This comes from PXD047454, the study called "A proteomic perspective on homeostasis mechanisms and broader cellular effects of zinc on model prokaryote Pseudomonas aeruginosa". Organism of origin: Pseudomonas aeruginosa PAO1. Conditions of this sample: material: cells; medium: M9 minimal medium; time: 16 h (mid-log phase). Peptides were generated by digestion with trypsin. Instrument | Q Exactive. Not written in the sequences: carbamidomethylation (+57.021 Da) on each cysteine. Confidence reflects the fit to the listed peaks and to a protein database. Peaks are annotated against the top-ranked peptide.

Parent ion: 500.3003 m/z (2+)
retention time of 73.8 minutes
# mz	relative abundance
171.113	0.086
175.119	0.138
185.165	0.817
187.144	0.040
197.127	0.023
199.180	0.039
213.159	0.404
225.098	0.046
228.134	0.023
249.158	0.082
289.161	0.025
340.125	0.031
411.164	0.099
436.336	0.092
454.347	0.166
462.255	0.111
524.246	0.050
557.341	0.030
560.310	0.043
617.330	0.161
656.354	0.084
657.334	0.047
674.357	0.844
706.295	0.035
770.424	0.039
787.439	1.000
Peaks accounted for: 175.12: y1+ | 289.16: y2+ | 560.31: y5+ | 617.33: y6+ | 674.36: y7+ | 787.44: y8+ | 213.16: b2+ | 657.33: y7-NH3+ | 185.17: a2+ | 171.11: int. IG | 228.13: int. LN
Match: VIIGGSALNR
Certainty: 0.99
Modifications: none; Elemental formula: C43H78N14O13; Calculated monoisotopic mass: 998.5873 Da; Error: -1.2 ppm; Intensity explained: 79%; Backbone bonds with an ion: 6 of 9; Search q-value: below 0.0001; Protein: Probable medium-chain acyl-CoA ligase (PA3924, Q9HX89); Order not shown by the fragments: V1-I2, S6-L8